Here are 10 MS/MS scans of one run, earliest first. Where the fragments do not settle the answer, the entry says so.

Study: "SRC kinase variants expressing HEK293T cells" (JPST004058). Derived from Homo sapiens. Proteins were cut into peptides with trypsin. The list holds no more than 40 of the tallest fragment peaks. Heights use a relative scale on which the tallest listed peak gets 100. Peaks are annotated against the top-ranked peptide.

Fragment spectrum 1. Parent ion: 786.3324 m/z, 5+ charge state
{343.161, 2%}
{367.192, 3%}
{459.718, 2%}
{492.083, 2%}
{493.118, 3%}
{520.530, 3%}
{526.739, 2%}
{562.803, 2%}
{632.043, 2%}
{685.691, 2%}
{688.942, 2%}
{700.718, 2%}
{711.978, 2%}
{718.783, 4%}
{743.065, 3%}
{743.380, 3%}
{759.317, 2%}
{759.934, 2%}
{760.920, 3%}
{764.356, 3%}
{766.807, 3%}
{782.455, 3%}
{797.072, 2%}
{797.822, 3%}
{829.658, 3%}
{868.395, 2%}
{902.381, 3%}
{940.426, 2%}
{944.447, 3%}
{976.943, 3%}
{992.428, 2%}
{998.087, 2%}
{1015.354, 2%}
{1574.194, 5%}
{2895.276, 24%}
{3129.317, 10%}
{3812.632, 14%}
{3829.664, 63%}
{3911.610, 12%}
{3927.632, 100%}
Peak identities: y(7) 743.380; y(9) +SN 944.447; y(27) 2895.276; b(9)-18 1015.354; precursor 3927.632
Candidate: ERDGGTSY[Phospho]SPQENSHNHSALHSSNSHSSNPSNNPSK
Confidence in the match: 20%
Could also be: ERDGGTSYS[Phospho]PQENSHNHSALHSSNSHSSNPSNNPSK (confidence 20%); ERDGGTS[Phospho]YSPQENSHNHSALHSSNSHSSNPSNNPSK (confidence 10%); ERDGGT[Phospho]SYSPQENSHNHSALHSSNSHSSNPSNNPSK (confidence 5%)
Localization is not certain.

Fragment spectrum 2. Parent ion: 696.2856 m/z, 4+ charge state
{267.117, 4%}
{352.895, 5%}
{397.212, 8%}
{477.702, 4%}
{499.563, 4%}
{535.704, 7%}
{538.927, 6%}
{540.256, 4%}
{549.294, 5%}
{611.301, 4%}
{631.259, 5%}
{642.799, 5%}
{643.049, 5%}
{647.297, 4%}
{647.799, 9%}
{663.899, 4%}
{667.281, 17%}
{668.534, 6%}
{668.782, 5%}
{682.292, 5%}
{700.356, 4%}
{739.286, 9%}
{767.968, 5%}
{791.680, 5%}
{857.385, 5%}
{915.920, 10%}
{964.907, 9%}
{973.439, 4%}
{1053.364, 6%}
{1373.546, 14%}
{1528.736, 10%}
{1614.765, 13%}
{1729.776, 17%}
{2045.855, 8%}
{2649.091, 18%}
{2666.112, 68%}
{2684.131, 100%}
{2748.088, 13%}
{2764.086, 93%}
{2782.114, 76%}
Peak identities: y(5) 549.294; y(13)^3+ 499.563; y(17)^2+ 964.907; b(6) 739.286; b(9)^2+ +DTD 535.704; b(18)^2+ 1053.364; y(15)-98 1614.765; y(16)-98 1729.776; y(17)-98^2+ 915.920; y(18)-98^2+ 973.439; b(5)-98 540.256; b(8)-98 857.385; precursor 2782.114
Candidate: QRGS[Phospho]ETDTDSEIHESAS[Phospho]DKDSLSK
Confidence in the match: 20%
Could also be: QRGS[Phospho]ETDTDSEIHES[Phospho]ASDKDSLSK (confidence 20%); QRGS[Phospho]ETDTDS[Phospho]EIHESASDKDSLSK (confidence 10%); QRGS[Phospho]ETDTDSEIHESASDKDSLS[Phospho]K (confidence 10%)
Localization is not certain.

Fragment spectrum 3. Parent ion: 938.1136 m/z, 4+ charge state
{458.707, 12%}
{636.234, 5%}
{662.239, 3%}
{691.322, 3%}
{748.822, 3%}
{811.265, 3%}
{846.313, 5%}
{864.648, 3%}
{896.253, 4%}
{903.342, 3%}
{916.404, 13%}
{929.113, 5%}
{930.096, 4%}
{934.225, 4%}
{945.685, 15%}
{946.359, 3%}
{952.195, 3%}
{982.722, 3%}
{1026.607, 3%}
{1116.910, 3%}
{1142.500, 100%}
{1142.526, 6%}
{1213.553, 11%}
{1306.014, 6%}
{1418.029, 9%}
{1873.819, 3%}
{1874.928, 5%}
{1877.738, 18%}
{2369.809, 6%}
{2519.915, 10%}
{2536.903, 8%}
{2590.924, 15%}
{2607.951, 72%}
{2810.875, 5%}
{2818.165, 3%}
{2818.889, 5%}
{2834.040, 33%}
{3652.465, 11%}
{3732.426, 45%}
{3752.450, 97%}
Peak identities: y(7) 916.404; y(7)^2+ 458.707; y(9) +PE 1142.500; y(10) +A 1213.553; y(12)^2+ +PA 691.322; y(13)^2+ +D 748.822; b(6) 811.265; b(23) 2536.903; b(23)^3+ 846.313; b(24) +A 2607.951; b(26) +PE 2834.040; b(23)-17 2519.915; b(24)-17 2590.924
Candidate: QRS[Phospho]DDES[Phospho]PSTSSGSSDADQRDPAAPEPEEQEER
Confidence in the match: 20%
Could also be: QRS[Phospho]DDESPSTSSGSS[Phospho]DADQRDPAAPEPEEQEER (confidence 5%); QRS[Phospho]DDESPSTSSGS[Phospho]SDADQRDPAAPEPEEQEER (confidence 5%); QRS[Phospho]DDESPSTSS[Phospho]GSSDADQRDPAAPEPEEQEER (confidence 5%)
Localization is not certain.

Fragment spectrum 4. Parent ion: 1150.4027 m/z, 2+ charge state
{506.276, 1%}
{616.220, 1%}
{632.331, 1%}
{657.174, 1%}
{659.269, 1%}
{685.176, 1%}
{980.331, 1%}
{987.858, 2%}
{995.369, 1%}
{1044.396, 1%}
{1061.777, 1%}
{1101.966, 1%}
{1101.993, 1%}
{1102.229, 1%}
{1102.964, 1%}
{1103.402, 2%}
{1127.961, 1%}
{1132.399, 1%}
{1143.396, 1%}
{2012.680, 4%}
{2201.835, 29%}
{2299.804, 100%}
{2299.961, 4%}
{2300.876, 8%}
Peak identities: y(5) 632.331; y(17) 2012.680; b(6) 657.174; b(7)-98 616.220; precursor 2299.804
Candidate: AESS[Phospho]DSGAES[Phospho]EEEEAQEEVK
Confidence in the match: 30%
Could also be: AESSDS[Phospho]GAES[Phospho]EEEEAQEEVK (confidence 20%); AES[Phospho]SDSGAES[Phospho]EEEEAQEEVK (confidence 10%)
Localization is not certain.

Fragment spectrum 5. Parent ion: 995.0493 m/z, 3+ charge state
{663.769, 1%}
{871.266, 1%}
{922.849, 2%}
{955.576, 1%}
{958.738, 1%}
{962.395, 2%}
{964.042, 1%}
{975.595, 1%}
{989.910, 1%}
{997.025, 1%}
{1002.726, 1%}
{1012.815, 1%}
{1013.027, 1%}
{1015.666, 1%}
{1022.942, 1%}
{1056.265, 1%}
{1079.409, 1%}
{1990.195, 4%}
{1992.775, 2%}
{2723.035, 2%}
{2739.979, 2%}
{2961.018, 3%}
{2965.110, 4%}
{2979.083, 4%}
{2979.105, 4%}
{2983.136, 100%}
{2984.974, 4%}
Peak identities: y(26) 2723.035; b(17)^2+ 922.849; b(26) 2739.979; precursor-98^3+ 962.395; precursor 2983.136
Candidate: MEIDES[Phospho]NAGSSKEEAGETS[Phospho]PADESGAPK
Confidence in the match: 10%
Could also be: MEIDESNAGSS[Phospho]KEEAGETS[Phospho]PADESGAPK (confidence 10%); MEIDESNAGS[Phospho]SKEEAGETS[Phospho]PADESGAPK (confidence 10%); MEIDES[Phospho]NAGSSKEEAGETSPADES[Phospho]GAPK (confidence 5%)
Localization is not certain.

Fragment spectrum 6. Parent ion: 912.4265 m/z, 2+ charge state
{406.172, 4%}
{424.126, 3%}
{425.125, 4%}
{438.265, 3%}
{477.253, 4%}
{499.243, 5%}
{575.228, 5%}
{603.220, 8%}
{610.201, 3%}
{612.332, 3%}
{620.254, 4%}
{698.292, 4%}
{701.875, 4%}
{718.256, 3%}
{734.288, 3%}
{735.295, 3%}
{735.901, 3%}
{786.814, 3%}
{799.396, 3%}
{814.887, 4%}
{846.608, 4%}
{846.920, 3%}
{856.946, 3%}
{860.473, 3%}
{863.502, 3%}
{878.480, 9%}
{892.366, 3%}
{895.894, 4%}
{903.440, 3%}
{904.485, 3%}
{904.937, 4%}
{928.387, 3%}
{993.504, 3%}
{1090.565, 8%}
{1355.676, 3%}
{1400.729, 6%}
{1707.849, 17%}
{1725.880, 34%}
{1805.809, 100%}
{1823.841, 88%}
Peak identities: y(8) 878.480; y(9) +D 993.504; y(10) +P 1090.565; y(13) +PVN 1400.729; b(3) +QQS[Phospho] 424.126; b(5) +PV 620.254; b(6) +N 734.288; y(8)-18 860.473; y(15)-98^2+ 799.396; b(5)-17 603.220; precursor 1823.841
Candidate: QQS[Phospho]PVNPDPVALDAHR
Confidence in the match: 90%
PTMs: phosphorylation on S3 | Molecular formula: C74H119N24O28P | Precursor mass error: +1.2 ppm | Cleavages seen: 5 of 15 | Protein match: Protein CBFA2T1 (RUNX1T1, Q06455) | Species: Homo sapiens | Residues whose order the peaks leave open: Q1-S3, P4-V5, P9-R16

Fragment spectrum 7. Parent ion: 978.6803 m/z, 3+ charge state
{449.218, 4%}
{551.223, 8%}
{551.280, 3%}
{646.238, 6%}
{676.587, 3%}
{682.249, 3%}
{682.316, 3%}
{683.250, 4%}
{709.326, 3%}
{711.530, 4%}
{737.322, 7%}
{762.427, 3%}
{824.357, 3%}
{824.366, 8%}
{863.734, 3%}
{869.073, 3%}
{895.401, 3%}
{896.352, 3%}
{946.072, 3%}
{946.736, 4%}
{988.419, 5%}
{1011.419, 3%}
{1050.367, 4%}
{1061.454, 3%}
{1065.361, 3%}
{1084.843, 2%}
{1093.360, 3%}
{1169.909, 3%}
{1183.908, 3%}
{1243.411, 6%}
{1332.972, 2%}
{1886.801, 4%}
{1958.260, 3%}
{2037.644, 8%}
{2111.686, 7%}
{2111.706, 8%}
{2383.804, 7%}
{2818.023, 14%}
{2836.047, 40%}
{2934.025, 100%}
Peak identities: y(4) 551.223; y(6) +SV 737.322; y(7) +S 824.357; y(8) +A 895.401; y(11)^2+ +NS[Phospho]D 646.238; y(17) 2037.644; y(18)^2+ +M 1084.843; y(21)^2+ +PYG 1243.411; b(3) +RYE 449.218; b(5) +PY 709.326; b(20) 2383.804; b(18)-98^2+ 1050.367; b(20)-17^2+ 1183.908; precursor 2934.025
Candidate: RYEPYGMYS[Phospho]DDDANS[Phospho]DASSVC[Carbamidomethyl]SER
Confidence in the match: 45%
Could also be: RYEPYGMY[Phospho]SDDDANS[Phospho]DASSVC[Carbamidomethyl]SER (confidence 35%); RYEPYGMY[Phospho]S[Phospho]DDDANSDASSVC[Carbamidomethyl]SER (confidence 10%)
Localization is not certain.
Protein match: CLIP-associating protein 1 (CLASP1, Q7Z460) | Species: Homo sapiens

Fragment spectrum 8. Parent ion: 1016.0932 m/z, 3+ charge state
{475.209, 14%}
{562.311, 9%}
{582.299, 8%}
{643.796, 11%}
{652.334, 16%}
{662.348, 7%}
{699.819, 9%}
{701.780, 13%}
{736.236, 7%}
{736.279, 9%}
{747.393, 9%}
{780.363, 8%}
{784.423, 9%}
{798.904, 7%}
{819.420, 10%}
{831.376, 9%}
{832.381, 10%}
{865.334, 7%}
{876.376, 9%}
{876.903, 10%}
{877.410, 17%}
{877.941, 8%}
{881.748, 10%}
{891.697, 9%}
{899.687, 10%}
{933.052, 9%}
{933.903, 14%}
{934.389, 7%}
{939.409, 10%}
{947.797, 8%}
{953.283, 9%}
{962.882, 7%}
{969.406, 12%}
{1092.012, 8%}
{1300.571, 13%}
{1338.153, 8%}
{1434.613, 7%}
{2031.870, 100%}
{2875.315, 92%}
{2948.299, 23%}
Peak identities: b(28)^2+ 1434.613; b(14)-98^2+ 652.334; b(26)-98^2+ 1300.571
Candidate: S[Phospho]PATPQAKPDGVTATAADEEEDEYSGGLC[Carbamidomethyl]
Confidence in the match: 20%
Could also be: SPATPQAKPDGVTATAADEEEDEYS[Phospho]GGLC[Carbamidomethyl] (confidence 15%); SPAT[Phospho]PQAKPDGVTATAADEEEDEYSGGLC[Carbamidomethyl] (confidence 10%); SPATPQAKPDGVTATAADEEEDEY[Phospho]SGGLC[Carbamidomethyl] (confidence 10%)
Localization is not certain.

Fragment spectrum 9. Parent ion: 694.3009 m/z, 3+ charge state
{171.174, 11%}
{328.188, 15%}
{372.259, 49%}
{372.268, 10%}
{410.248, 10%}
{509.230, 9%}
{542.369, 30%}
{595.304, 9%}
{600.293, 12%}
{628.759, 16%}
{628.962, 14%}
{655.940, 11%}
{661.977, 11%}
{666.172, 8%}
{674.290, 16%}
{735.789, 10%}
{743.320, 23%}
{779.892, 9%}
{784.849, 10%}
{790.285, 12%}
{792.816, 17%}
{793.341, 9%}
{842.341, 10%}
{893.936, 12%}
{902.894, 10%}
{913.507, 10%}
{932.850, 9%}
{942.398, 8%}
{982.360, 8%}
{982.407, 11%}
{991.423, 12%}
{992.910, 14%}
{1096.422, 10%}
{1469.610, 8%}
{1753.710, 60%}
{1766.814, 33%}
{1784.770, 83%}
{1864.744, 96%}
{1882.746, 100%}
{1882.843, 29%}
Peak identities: y(3) +PKK 372.259; y(5) +GI 542.369; y(15) 1753.710; y(16) +E 1882.746; y(17)^2+ +V 991.423; b(3) +VVE 328.188; b(10) 1096.422; y(13)-98^2+ 743.320; y(16)-98 1784.770; y(16)-18 1864.744; y(17)-18^2+ 982.407; b(6)-17 595.304
Candidate: VVEAVNSDS[Phospho]DS[Phospho]EFGIPKK
Confidence in the match: 35%
Could also be: VVEAVNS[Phospho]DSDS[Phospho]EFGIPKK (confidence 30%); VVEAVNS[Phospho]DS[Phospho]DSEFGIPKK (confidence 20%)
Localization is not certain.
Protein match: DNA topoisomerase 2-beta (TOP2B, Q02880) | Species: Homo sapiens

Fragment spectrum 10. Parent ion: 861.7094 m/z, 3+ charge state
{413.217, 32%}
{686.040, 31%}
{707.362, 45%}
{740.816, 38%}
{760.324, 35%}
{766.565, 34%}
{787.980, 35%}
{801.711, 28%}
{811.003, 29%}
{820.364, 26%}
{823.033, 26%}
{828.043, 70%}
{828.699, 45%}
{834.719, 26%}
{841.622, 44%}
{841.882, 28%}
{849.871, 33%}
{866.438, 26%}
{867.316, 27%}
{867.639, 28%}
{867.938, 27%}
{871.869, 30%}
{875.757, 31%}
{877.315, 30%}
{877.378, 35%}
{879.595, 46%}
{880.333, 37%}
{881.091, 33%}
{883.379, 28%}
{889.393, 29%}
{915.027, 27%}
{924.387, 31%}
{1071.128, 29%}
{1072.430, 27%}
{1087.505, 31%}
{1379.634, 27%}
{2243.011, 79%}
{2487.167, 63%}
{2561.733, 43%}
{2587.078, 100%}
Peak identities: b(6) 707.362; y(19)-18^2+ 1072.430; b(12)-98 1379.634
Candidate: RHQDGLPYIDDS[Phospho]PSSS[Phospho]PHLSSK
Confidence in the match: 10%
Could also be: RHQDGLPYIDDSPSSS[Phospho]PHLS[Phospho]SK (confidence 5%); RHQDGLPYIDDSPSSS[Phospho]PHLSS[Phospho]K (confidence 5%); RHQDGLPYIDDSPS[Phospho]SS[Phospho]PHLSSK (confidence 5%)
Localization is not certain.